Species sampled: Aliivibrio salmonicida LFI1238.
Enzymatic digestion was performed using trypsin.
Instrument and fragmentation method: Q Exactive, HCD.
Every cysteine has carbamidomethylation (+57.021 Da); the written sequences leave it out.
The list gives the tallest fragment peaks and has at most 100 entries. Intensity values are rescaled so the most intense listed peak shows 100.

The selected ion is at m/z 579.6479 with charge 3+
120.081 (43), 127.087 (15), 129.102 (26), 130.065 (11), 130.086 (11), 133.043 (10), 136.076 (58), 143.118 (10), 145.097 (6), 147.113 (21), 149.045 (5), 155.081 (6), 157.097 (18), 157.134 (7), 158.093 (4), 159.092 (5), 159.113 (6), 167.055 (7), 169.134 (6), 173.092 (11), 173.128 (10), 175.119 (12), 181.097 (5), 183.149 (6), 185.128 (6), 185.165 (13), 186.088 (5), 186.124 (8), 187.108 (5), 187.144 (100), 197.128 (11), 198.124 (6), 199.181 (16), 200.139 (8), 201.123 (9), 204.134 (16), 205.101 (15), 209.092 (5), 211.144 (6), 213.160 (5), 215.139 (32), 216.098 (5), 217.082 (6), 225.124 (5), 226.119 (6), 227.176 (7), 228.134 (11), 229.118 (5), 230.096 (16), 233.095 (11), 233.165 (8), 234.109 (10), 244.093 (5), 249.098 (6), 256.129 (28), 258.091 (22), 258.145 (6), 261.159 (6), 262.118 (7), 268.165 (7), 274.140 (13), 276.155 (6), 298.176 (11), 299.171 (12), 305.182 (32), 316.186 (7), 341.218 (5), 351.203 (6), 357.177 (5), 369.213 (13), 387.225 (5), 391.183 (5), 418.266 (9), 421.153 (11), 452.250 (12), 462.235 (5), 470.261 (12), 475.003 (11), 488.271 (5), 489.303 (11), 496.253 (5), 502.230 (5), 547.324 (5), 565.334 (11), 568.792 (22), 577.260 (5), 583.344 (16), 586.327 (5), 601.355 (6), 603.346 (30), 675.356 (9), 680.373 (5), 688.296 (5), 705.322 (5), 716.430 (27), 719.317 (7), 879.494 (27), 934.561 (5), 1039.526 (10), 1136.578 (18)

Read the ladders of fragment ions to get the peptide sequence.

The precursor at m/z 579.6479, charge 3+, has a neutral mass of 1735.922 Da.

y series, C-terminal end first, starting from the mass of water plus a proton (19.018):
y1 147.113: +128.095 = K
y2 204.134: +57.021 = G
y3 305.182: +101.048 = T
y4 418.266: +113.084 = L/I
y5 489.303: +71.037 = A
y6 603.346: +114.043 = N
y7 716.430: +113.084 = L/I
y8 879.494: +163.064 = Y
y9 1039.526: +160.032 = C(+57.02)
y10 1136.578: +97.052 = P
Step from the final y ion to the whole peptide (MH+): 600.35 = a gap, not read here

Reading the b ions from the N-terminus, with a proton (1.007) as the start:
b2 215.139: +214.132 = a gap (could be L/I + T, in either order)
b3 316.186: +101.047 = T
b4 387.225: +71.039 = A
b5 488.271: +101.046 = T
b6 601.355: +113.084 = L/I

Combined: (214.132 Da)TATLPCYLNALTGK. These steps give only the mass of each gap. L stands for leucine or isoleucine, which have the same mass.

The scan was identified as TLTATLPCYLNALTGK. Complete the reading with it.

TL accounts for the 214.132 gap (calc. 214.132).
The whole peptide comes to 1735.918 Da, against 1735.922 measured.

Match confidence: 99%
Marked peaks:
129.102	y1-H2O
130.086	y1-NH3
133.043	imm(C(cam))
136.076	imm(Y)
145.097	internal TA-CO
147.113	y1
155.081	internal TA-H2O
157.134	internal AL-CO
158.093	internal NA-CO
173.092	internal TA
183.149	internal LP-CO
185.128	internal AL
186.088	internal NA
186.124	y2-H2O
187.108	y2-NH3
187.144	a2
197.128	b2-H2O
200.139	internal LN-CO
201.123	y4-NH3 2+
204.134	y2
211.144	internal LP
215.139	b2
228.134	internal LN
230.096	internal PC-CO
256.129	internal TAT-H2O
258.091	internal PC
274.140	internal TAT
298.176	b3-H2O
299.171	internal LNA
305.182	y3
316.186	b3
369.213	b4-H2O
387.225	b4
418.266	y4
421.153	internal PCY
462.235	internal YLNA
470.261	b5-H2O
488.271	b5
489.303	y5
568.792	y10 2+
583.344	b6-H2O
601.355	b6
603.346	y6
716.430	y7
719.317	internal PCYLNA
879.494	y8
1039.526	y9
1136.578	y10